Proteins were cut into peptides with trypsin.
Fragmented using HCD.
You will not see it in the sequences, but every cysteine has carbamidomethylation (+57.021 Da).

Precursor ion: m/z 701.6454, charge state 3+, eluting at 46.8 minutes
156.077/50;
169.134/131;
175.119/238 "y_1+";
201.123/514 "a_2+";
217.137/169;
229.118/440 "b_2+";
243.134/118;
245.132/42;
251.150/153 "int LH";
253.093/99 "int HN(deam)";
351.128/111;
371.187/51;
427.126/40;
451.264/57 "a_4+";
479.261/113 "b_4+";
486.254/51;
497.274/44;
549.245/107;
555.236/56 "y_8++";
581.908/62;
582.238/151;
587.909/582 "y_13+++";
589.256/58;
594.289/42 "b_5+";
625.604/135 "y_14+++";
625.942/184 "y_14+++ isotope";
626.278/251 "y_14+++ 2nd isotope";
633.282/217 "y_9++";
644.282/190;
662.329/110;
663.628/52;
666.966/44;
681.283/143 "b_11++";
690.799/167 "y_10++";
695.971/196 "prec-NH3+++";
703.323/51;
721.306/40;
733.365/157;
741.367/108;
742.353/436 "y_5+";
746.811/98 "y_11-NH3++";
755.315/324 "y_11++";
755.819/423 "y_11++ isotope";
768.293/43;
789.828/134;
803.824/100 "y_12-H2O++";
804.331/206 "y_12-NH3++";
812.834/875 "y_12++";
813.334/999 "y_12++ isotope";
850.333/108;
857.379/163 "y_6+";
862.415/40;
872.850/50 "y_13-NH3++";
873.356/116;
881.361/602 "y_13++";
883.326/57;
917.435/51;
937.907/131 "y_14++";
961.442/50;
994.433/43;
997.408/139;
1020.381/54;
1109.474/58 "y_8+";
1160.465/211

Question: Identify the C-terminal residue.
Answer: It is arginine (R).

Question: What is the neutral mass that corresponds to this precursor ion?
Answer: First m/z − 1.00728, then × 3: 2101.914 Da.

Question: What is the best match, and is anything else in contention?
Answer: DLLHN(deam)EDRHDDYFQER - 0.99